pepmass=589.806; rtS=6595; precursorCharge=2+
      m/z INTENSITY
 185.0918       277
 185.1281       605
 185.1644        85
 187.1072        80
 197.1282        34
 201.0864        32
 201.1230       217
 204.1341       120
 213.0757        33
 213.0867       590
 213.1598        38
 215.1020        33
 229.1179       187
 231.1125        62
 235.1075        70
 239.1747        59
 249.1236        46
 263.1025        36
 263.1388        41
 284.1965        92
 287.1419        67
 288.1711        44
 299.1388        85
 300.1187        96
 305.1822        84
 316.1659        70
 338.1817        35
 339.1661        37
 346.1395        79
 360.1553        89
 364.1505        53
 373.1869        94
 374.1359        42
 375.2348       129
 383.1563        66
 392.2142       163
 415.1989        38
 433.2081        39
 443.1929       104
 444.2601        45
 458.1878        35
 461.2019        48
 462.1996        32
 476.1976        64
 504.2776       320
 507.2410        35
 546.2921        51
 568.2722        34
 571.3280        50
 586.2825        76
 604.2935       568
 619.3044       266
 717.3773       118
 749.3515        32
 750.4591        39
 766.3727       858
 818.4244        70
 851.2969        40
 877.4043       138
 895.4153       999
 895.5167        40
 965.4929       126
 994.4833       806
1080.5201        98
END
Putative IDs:
#1 ALVEFDESIR (99%)
Modifications: none; Backbone bonds with an ion: 6 of 9; Protein match: Small ribosomal subunit protein uS9 (rpsI, Q8KBK5); Location: 85-94; Species: Chlorobaculum tepidum; Order not fixed by the main ion series: A1-L2, S8-R10
Assignments: {"y3 +SIR": 375.2348, "y4 +E": 504.2776, "y5 +D": 619.3044, "y6 +F": 766.3727, "y7 +E": 895.4153, "y8 +V": 994.4833, "b2 +AL": 185.1281, "b3 +V": 284.1965, "y6-17": 749.3515, "y7-18": 877.4043, "internal LV-28": 185.1644, "internal SI": 201.1230, "internal LV": 213.1598, "internal VE": 229.1179, "internal FD-28": 235.1075, "internal FD": 263.1025}

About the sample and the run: The material is from Chlorobaculum tepidum TLS. Conditions of this sample: material: whole cell lysate; time: 20 hours post incubation. Digestion protease: trypsin. Tandem mass spectra were obtained by HCD.